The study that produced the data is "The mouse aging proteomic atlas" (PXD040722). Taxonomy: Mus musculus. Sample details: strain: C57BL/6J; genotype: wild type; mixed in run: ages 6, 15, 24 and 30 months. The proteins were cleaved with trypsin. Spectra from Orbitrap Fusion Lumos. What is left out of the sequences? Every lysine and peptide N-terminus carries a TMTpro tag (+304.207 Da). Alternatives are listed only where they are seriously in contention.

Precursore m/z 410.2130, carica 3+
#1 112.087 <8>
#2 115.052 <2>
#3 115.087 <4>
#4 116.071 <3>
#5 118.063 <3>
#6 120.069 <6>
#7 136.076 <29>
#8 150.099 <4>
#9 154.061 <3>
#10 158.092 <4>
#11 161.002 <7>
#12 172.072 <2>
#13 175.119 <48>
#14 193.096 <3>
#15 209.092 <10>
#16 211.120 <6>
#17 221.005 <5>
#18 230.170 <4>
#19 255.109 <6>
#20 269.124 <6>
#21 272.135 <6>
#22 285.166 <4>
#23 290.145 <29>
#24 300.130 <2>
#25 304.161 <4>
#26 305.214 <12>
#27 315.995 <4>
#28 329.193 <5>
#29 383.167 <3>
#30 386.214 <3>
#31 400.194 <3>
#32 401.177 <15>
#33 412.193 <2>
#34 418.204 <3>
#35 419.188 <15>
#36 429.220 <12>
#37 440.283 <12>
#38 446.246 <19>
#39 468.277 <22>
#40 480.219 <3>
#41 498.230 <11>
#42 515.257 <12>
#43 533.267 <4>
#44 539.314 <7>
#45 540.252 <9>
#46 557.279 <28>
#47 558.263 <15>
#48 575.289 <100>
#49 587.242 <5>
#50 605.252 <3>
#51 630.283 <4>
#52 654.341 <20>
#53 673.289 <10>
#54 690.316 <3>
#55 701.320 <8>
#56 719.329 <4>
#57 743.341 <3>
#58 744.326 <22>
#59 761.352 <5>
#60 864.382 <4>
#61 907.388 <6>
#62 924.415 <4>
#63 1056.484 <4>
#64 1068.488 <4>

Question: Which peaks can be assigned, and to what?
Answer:
y1	175.119
y2	290.145
y3	446.246
y4	575.289
y5	690.316
y6	761.352
b1	468.277
b2	539.314
b3	654.341
y1-NH3	158.092
y2-H2O	272.135
y3-NH3	429.220
y4-H2O	557.279
y4-NH3	558.263
y5-NH3	673.289
y6-H2O	743.341
y6-NH3	744.326
a1	440.283
internal DER-H2O	383.167
internal DER	401.177
immonium R-NH3	112.087
immonium Y	136.076
whole tag	305.214

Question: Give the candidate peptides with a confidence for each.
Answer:
#1 YADERDR | 0.99